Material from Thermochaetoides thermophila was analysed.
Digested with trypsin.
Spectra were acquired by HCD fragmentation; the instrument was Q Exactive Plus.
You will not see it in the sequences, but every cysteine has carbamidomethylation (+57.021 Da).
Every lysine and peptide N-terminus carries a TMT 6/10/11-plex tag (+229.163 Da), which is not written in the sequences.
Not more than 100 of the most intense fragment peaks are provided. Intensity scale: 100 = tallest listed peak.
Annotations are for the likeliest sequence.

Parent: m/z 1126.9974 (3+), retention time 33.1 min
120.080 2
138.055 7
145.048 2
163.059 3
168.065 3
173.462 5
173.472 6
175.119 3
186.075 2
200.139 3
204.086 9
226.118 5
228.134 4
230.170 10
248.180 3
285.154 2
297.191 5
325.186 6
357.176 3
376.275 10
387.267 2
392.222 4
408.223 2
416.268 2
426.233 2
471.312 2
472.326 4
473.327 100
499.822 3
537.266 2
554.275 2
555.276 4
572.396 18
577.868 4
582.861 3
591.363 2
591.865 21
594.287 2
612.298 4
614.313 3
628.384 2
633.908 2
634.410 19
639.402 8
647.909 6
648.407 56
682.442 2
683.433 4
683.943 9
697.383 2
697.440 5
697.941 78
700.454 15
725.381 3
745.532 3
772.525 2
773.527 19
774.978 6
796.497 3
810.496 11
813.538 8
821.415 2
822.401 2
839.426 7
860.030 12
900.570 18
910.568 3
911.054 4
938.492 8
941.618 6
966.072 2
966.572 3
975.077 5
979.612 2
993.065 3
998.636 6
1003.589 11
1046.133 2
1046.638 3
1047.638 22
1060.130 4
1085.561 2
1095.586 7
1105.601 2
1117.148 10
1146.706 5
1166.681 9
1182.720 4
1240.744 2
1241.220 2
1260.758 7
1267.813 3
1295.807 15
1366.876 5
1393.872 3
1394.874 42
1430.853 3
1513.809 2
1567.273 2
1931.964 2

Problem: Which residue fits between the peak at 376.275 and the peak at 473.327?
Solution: The difference is 97.052, which corresponds to proline (P), residue mass 97.053.

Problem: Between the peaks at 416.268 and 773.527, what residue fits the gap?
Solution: The interval measures 357.259 and matches lysine (K) with a TMT 6/10/11-plex tag, residue mass 357.258.

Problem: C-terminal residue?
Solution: It is lysine (K).

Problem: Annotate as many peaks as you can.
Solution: 376.275 (y1), 473.327 (y2), 572.396 (y3), 700.454 (y4), 813.538 (y5), 900.570 (y6), 1047.638 (y7), 1146.706 (y8), 1260.758 (y9), 1430.853 (y11), 993.065 (y17^2), 416.268 (b2), 773.527 (b3), 387.267 (b3^2), 941.618 (b5), 471.312 (b5^2), 998.636 (b6), 499.822 (b6^2), 1182.720 (b8), 591.865 (b8^2), 1295.807 (b9), 648.407 (b9^2), 1394.874 (b10), 697.941 (b10^2), 774.978 (b12^2), 810.496 (b13^2), 860.030 (b14^2), 975.077 (b16^2), 1003.589 (b17^2), 1060.130 (b18^2), 1117.148 (b19^2), 1166.681 (b20^2), 682.442 (y4-H2O), 683.433 (y4-NH3), 582.861 (b8-H2O^2), 639.402 (b9-H2O^2), 966.072 (b16-H2O^2), 745.532 (a3), 1267.813 (a9), 1366.876 (a10), 200.139 (LN-CO internal), 226.118 (PAG internal), 228.134 (LN internal), 285.154 (GLN internal), 325.186 (QVP internal), 426.233 (PGAVT internal), 555.276 (PGAVTE internal), 120.080 (imm. F), 230.170 (tag ion), 966.572 (b16-H2O^2 isotope)

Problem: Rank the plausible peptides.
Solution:
* SVKPAGPSLVPGAVTEGLNVFSLQVPK | 99%